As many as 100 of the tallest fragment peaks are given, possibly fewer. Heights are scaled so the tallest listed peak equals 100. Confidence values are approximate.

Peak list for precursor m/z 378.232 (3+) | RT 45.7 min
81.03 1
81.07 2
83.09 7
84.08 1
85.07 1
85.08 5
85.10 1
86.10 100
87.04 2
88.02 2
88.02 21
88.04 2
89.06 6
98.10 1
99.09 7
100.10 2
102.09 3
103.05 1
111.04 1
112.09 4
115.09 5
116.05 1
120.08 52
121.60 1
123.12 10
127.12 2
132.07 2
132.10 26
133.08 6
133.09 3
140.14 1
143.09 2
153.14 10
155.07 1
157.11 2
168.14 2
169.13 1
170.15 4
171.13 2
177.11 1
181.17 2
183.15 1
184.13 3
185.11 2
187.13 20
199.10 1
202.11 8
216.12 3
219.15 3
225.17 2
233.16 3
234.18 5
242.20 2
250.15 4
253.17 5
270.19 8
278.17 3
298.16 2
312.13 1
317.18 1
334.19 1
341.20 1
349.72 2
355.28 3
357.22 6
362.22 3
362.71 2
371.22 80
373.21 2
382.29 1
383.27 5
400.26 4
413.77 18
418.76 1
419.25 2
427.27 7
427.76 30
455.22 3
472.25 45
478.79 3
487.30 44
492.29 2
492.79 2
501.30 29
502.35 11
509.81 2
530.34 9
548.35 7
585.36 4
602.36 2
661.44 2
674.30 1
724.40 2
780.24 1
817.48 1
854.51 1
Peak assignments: 132.10 y1 +I, 548.35 y4 +RLF, 661.44 y5 +I, 270.19 b2 +RI, 357.22 b3 +S, 472.25 b4 +D, 371.22 b6++ +IR, 854.51 b7 +L, 427.76 b7++, 501.30 b8++ +F, 530.34 y4-H2O, 253.17 b2-NH3, 455.22 b4-NH3, 724.40 b6-NH3, 362.22 b6-H2O++, 362.71 b6-NH3++, 418.76 b7-H2O++, 419.25 b7-NH3++, 492.29 b8-H2O++, 492.79 b8-NH3++, 242.20 a2, 383.27 IRL internal, 86.10 imm(L/I), 88.04 imm(D), 112.09 imm(R-NH3), 120.08 imm(F)
First choice: RISDIRLFI
Assignment confidence: 99%
Mods: none; Monoisotopic mass: 1131.6764 Da; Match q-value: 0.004; Precursor neutral mass: 1131.674 Da; Order not fixed by the main ion series: R1-I2

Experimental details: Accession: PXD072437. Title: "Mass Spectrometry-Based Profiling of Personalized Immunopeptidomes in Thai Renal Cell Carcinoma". The sample was taken from Homo sapiens. The sample: material: kidney tumour tissue; clinical group: renal cell carcinoma; extract: HLA class I immunopeptides (W6/32 immunoprecipitation); fraction: 8. These are peptides measured without any protease digest. Note that the instrument was Q Exactive HF.